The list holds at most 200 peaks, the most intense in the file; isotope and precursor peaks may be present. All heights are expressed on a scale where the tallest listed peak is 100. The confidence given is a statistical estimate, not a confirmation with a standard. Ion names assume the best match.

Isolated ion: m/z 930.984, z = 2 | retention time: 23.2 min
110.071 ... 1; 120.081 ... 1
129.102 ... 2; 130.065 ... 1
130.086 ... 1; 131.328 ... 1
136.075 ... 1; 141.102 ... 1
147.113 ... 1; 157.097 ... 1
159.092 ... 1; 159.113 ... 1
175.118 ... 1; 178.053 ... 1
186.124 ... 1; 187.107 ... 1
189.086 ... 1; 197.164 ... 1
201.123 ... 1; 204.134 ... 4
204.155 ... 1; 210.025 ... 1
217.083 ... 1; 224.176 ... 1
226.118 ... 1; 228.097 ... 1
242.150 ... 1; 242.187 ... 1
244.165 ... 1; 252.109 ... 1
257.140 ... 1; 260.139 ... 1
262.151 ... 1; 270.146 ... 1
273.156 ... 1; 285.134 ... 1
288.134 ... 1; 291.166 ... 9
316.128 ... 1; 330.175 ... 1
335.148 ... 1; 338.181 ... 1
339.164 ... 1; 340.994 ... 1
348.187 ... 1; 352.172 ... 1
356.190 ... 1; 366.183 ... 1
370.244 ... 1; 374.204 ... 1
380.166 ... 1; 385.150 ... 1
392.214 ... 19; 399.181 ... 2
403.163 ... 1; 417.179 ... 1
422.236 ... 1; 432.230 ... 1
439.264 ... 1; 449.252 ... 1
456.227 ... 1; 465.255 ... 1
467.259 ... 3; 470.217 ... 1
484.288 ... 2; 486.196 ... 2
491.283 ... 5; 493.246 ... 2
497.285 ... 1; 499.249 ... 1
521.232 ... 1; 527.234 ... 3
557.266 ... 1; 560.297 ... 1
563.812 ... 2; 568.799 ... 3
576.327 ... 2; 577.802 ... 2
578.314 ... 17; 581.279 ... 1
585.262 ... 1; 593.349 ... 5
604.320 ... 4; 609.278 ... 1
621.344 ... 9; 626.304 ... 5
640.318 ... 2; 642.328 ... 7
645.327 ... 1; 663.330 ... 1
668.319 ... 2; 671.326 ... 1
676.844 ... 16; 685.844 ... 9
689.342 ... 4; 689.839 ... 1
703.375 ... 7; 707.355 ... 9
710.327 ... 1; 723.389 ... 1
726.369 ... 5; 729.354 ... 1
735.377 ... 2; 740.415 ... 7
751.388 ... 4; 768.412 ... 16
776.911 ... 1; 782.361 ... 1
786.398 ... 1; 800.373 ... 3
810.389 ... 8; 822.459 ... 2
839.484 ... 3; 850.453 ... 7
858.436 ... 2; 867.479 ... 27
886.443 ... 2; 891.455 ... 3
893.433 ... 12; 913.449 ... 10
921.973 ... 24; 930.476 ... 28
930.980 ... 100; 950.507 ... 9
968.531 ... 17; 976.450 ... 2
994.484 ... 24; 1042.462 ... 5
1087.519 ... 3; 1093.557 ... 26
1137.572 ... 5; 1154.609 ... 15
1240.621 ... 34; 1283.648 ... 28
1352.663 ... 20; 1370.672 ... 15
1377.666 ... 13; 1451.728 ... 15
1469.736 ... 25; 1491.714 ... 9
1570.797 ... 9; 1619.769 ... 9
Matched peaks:
mz,ion
110.071,Imm-H
120.081,Imm-F
129.102,y1-H2O+
130.086,y1-NH3+
147.113,y1+
159.092,Imm-W
186.124,y2-H2O+
187.107,y2-NH3+
189.086,internal TS
201.123,internal VT
204.134,y2+
217.083,internal ES
224.176,b2-H2O+
242.150,internal LGA
242.187,b2+
252.109,internal NH
257.140,internal HF-CO
260.139,internal TW-CO
273.156,y3-H2O+
285.134,internal HF
288.134,internal TW
291.166,y3+
316.128,internal WE
356.190,internal LGAN
370.244,b4+
374.204,y4-H2O+
380.166,internal GANH
385.150,internal WES-H2O
392.214,y4+
403.163,internal WES
417.179,internal TWE
467.259,b5-NH3+
484.288,b5+
491.283,y5+
560.297,y6-H2O+
568.799,b10-H2O++
577.802,b10++
578.314,y6+
593.349,a6+
604.320,b6-NH3+
621.344,b6+
642.328,b11++
676.844,b12-H2O++
685.844,b12++
689.342,y12++
689.839,y12++ iso1
707.355,y7+
726.369,b13-H2O++
735.377,b13++
740.415,a7+
751.388,b7-NH3+
768.412,b7+
810.389,y15++
839.484,a8+
850.453,b8-NH3+
867.479,b8+
893.433,y8+
921.973,precursor-H2O++
930.980,precursor++
950.507,b9-H2O+
968.531,b9+
994.484,y9+
1093.557,y10+
1137.572,b10-NH3+
1154.609,b10+
1240.621,y11+
1283.648,b11+
1352.663,b12-H2O+
1370.672,b12+
1377.666,y12+
1451.728,b13-H2O+
1469.736,b13+
1491.714,y13+
1570.797,b14+
1619.769,y15+
Suggested sequence: KLGANHFVTWESVTSGK (0.99)
Formula: C84H129N23O25
Calculated monoisotopic mass: 1859.9530 Da
Observed mass: 1859.953 Da
Residues whose order the peaks leave open: K1-L2, G3-A4

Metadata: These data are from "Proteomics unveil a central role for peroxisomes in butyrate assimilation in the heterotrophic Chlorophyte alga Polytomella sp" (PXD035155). Species: Polytomella sp. SAG 198.80. Cleaved with trypsin. These spectra were measured on Q Exactive HF.